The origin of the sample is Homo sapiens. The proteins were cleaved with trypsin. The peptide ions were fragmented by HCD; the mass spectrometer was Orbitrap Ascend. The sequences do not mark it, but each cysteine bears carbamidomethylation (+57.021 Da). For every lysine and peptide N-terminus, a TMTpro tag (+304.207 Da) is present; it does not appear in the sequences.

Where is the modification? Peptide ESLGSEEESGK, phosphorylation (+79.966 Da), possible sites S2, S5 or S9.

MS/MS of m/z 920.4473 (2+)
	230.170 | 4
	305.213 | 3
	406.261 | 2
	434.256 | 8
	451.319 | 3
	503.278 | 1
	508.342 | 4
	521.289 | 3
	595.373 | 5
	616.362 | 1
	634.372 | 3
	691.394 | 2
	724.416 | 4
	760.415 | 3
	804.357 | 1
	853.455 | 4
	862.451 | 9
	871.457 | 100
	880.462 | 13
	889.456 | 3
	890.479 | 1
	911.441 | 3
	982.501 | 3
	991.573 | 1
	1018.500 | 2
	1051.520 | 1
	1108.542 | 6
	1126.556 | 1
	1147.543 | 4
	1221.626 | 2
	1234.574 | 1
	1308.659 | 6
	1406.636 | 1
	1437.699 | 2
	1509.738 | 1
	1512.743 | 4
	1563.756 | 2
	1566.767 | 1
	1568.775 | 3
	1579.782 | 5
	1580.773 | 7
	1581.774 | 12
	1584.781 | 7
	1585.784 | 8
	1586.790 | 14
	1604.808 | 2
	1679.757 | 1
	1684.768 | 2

ESLGS[Phospho]EEESGK, with S5 as the site. The ions b2 at 521.289, b3 at 634.372 and b4 at 691.394 fit S5 and not S2. A fit to y3 at 595.373, y4 at 724.416 and y5 at 853.455 is obtained with S5 and not with S9.

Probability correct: 0.99
Peak assignments:
305.213	cleaved tag
406.261	a1
434.256	b1
451.319	y1
503.278	b2-H2O
508.342	y2
521.289	b2
595.373	y3
616.362	b3-H2O
634.372	b3
691.394	b4
724.416	y4
760.415	b5-H3PO4
853.455	y5
871.457	prec-H3PO4++
889.456	b6-H3PO4
911.441	prec-H2O++
982.501	y6
1018.500	b7-H3PO4
1051.520	y7-H3PO4
1108.542	y8-H3PO4
1147.543	b8-H3PO4
1221.626	y9-H3PO4
1234.574	b9-H3PO4
1308.659	y10-H3PO4
1406.636	y10